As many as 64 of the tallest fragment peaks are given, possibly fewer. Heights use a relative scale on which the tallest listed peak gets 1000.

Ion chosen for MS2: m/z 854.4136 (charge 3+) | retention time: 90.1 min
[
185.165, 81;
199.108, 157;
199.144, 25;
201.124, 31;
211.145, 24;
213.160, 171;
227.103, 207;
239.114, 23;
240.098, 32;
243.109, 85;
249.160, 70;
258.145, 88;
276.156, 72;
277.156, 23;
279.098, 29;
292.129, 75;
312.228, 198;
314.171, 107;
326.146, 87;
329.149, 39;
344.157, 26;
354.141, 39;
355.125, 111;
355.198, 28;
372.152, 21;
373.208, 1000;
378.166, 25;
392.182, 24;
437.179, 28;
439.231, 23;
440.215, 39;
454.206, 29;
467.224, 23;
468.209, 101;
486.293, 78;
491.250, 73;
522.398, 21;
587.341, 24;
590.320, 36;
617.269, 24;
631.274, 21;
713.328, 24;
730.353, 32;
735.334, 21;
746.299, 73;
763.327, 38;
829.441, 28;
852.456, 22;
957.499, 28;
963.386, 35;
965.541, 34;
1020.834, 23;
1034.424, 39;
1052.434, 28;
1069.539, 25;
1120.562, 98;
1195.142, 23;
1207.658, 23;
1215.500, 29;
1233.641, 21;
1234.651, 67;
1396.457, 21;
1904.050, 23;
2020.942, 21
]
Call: QQDLYDMSAYILYQNQTIPEK (confident, 99%)
Mods: none
Molecular formula: C114H173N27O38S
Intensity explained: 67%
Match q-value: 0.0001
Protein: PsbV protein (psbV, A0A813AUV6)
Stretches of unproven order: Q1-D3, L4-D6, M7-A9, N15-Q16, E20-K21
Peak annotations: 199.108 is PE-CO internal; 211.145 is IP internal; 227.103 is PE internal; 239.114 is b2-H2O; 240.098 is b2-NH3; 243.109 is QN internal; 249.160 is LY-CO internal; 258.145 is y2-H2O; 276.156 is y2; 277.156 is LY internal; 279.098 is YD internal; 292.129 is YQ internal; 344.157 is a3; 354.141 is b3-H2O; 355.125 is b3-NH3; 355.198 is y3-H2O; 372.152 is b3; 373.208 is y3; 392.182 is DLY internal; 467.224 is b4-H2O; 468.209 is b4-NH3; 486.293 is y4; 587.341 is y5; 631.274 is b5-NH3; 735.334 is a6; 746.299 is b6-NH3; 763.327 is b6; 829.441 is y7; 957.499 is y8; 963.386 is b8-H2O; 1034.424 is b9-H2O; 1052.434 is b9; 1120.562 is y9; 1215.500 is b10; 1233.641 is y10

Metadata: The digesting enzyme was trypsin. Run on Q Exactive.